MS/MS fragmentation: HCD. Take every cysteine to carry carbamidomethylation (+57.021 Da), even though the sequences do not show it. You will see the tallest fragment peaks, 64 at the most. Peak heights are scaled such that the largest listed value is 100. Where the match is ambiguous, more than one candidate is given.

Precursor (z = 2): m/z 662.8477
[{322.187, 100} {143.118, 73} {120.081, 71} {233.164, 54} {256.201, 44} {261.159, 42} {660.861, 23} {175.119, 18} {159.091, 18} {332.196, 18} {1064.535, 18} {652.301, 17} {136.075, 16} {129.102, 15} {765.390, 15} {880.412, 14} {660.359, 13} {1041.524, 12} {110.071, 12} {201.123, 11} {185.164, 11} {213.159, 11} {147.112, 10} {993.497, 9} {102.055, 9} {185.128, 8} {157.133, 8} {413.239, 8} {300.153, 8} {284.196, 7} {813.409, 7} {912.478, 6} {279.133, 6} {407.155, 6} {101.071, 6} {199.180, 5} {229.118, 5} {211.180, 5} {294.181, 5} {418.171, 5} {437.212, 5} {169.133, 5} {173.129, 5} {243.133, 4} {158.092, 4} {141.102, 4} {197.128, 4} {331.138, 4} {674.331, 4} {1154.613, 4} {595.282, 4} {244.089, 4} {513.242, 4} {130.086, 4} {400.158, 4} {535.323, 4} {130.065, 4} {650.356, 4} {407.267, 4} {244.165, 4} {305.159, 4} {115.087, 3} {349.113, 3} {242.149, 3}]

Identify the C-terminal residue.
Arginine, i.e. R.

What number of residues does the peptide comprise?
Length: 12 residues.

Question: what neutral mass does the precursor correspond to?
Applying (m/z − 1.00728) × 2 yields 1323.681 Da.

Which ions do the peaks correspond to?
y2 at 322.19, imm F at 120.08, a2 at 233.16, b2 at 261.16, y1 at 175.12, b3 at 332.20, y10 at 1064.54, y6 at 652.30, y7 at 765.39, y8 at 880.41, LD-CO internal at 201.12, y9 at 993.50, LA internal at 185.13, LA-CO internal at 157.13, LALD internal at 413.24, ALD internal at 300.15, LD internal at 229.12, y3 at 437.21, y1-NH3 at 158.09, y5 at 595.28, y2-NH3 at 305.16

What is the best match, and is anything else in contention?
FLALDLGGTN(deam)FR [very strong]

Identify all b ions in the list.
b2 and b3.

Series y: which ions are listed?
y1, y2, y3, y5, y6, y7, y8, y9 and y10.